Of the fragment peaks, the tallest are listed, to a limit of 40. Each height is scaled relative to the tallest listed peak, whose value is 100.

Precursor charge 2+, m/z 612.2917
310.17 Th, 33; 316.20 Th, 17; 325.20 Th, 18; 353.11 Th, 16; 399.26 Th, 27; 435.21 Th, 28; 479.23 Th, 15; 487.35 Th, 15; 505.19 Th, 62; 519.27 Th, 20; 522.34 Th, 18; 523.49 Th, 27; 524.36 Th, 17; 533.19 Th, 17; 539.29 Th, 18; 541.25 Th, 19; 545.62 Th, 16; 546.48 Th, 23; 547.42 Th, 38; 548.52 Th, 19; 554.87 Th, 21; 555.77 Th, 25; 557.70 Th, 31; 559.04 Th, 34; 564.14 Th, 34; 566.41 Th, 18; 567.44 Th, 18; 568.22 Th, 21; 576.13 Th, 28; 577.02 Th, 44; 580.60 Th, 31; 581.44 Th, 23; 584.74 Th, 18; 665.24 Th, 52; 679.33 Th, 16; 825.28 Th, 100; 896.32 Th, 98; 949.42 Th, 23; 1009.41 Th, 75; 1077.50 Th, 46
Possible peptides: {"ITLAC(+57.02)TEC(+57.02)KQ": "99%"}
Modifications: carbamidomethylation on C5 and carbamidomethylation on C8
Elemental formula: C49H86N14O18S2
Matched intensity: 52%
Bond coverage: 9 of 9
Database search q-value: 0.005
Precursor neutral mass: 1222.569 Da
Peptide ends: one end was not made by the enzyme
Residues the ladder does not order: none
Annotation:
b3-H2O: 310.17
b4: 399.26
y3: 435.21
y8++: 505.19
b9++: 539.29
b5-H2O: 541.25
y9++: 555.77
y4: 564.14
y5: 665.24
y6: 825.28
y7: 896.32
b8: 949.42
y8: 1009.41
b9: 1077.50

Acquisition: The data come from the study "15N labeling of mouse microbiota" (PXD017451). Recorded for this sample: organism: Mus musculus gut microbiota; material: stool; treatment: 15N-labelled diet; mixture: labelled sample plus unlabelled day 0 reference. Digested with trypsin. Instrument: LTQ Orbitrap Elite (fragmentation by CID). The fragment scans are low resolution (about ±0.5 m/z).